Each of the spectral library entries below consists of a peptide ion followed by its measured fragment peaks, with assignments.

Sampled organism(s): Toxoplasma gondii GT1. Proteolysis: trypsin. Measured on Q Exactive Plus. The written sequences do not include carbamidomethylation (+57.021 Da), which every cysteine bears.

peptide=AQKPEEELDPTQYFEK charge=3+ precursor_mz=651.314
136.075 -- 12 imm. Y
147.112 -- 17 y1
159.091 -- 16
166.049 -- 10
171.112 -- 14 internal PT-28
183.076 -- 23 b2-17
186.086 -- 6
199.107 -- 16 internal PT
200.102 -- 33 b2
227.102 -- 19 internal PE
229.118 -- 11 internal LD
240.134 -- 13
258.145 -- 11 y2-18
305.129 -- 12
309.154 -- 11 internal PTQ-18
322.152 -- 19
327.166 -- 13 internal PTQ
356.145 -- 17 internal PEE
423.222 -- 18 y3
456.725 -- 49 y7^2+
485.183 -- 18 internal PEEE
490.232 -- 10
586.286 -- 31 y4
598.271 -- 10 internal PEEEL
613.280 -- 18
683.339 -- 6 b6
697.324 -- 11 y5-17
713.295 -- 31 internal PEEELD
714.343 -- 18 y5
726.366 -- 11
766.333 -- 9 internal PTQYFE
812.374 -- 37 b7
815.393 -- 30 y6
825.375 -- 12
841.386 -- 34
894.434 -- 16 y7-18
912.442 -- 100 y7
974.489 -- 10
1027.465 -- 22 y8
1040.492 -- 14 b9
Confidence: 99%